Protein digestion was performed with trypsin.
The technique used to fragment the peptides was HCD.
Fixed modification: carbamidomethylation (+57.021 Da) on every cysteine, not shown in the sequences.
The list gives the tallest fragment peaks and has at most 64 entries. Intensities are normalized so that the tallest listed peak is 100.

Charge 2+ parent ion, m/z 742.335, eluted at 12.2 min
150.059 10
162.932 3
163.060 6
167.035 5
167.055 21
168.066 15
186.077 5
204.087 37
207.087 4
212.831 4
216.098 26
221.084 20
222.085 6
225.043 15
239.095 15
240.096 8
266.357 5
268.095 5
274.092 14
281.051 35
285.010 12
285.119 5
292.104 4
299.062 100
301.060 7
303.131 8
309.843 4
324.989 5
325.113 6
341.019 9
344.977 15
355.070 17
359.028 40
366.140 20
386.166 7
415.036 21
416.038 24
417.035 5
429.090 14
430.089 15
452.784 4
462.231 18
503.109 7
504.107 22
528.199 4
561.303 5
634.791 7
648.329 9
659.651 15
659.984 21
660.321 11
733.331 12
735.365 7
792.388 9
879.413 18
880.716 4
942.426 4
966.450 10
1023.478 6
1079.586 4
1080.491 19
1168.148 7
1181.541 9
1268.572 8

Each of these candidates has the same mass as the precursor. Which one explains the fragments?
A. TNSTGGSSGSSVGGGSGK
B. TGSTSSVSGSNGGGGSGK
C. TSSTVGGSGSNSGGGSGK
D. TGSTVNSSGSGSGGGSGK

A (TNSTGGSSGSSVGGGSGK). Number of matched b and y ions: 14 for A, 1 for B, 1 for C and 1 for D.

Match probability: 99%
Matched peaks: 216.10: b2, 285.12: b3-H2O, 303.13: b3, 386.17: b4-H2O, 462.23: y6, 561.30: y7, 634.79: y16++, 648.33: y8, 733.33: parent-H2O++, 735.37: y9, 792.39: y10, 879.41: y11, 966.45: y12, 1023.48: y13, 1080.49: y14, 1181.54: y15, 1268.57: y16